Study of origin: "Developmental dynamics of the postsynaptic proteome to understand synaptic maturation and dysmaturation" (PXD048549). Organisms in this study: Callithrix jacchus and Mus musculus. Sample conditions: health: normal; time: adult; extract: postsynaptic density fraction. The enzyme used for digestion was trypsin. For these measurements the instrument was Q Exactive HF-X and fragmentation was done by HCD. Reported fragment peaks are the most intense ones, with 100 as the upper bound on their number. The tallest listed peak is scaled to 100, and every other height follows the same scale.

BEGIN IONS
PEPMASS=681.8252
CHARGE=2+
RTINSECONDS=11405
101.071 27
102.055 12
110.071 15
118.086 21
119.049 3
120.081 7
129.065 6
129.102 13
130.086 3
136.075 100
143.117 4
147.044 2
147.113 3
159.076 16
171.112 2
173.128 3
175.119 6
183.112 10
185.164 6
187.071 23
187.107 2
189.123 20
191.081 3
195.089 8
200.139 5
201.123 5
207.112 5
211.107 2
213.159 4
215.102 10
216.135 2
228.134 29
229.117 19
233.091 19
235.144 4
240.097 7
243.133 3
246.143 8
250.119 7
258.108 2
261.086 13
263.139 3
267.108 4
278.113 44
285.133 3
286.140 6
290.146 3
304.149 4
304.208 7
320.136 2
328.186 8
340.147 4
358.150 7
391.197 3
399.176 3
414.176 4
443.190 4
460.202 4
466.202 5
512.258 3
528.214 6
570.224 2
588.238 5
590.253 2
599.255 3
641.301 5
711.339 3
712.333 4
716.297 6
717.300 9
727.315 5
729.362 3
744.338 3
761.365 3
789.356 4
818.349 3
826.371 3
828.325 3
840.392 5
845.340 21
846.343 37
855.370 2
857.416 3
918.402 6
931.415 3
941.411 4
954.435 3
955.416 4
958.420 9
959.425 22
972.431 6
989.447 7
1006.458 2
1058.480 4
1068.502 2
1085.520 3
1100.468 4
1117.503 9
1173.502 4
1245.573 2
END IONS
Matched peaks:
y1: 118.09
y2: 246.14
y6: 711.34
y9: 1085.52
b2: 278.11
b3: 391.20
b6: 789.36
b7: 918.40
b8: 989.45
b9: 1117.50
b10: 1245.57
y2-H2O: 228.13
y2-NH3: 229.12
y7-H2O: 840.39
y8-H2O: 954.44
y8-NH3: 955.42
y9-NH3: 1068.50
b2-NH3: 261.09
b8-NH3: 972.43
b9-NH3: 1100.47
a2: 250.12
a6: 761.37
internal NFH: 399.18
internal FHE: 414.18
internal HEAQ: 466.20
internal LNFH: 512.26
Imm-Q: 101.07
Imm-E: 102.06
Imm-H: 110.07
Imm-F: 120.08
Imm-Y: 136.08
Best hit: YNLNFHEAQQV
ID confidence: very high, 99%
Chemical formula: C61H87N17O19; Precursor error: -0.4 ppm; Explained intensity: 47%; Cleavages seen: 8 of 10; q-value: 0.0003; Cleavage: one end was not made by the enzyme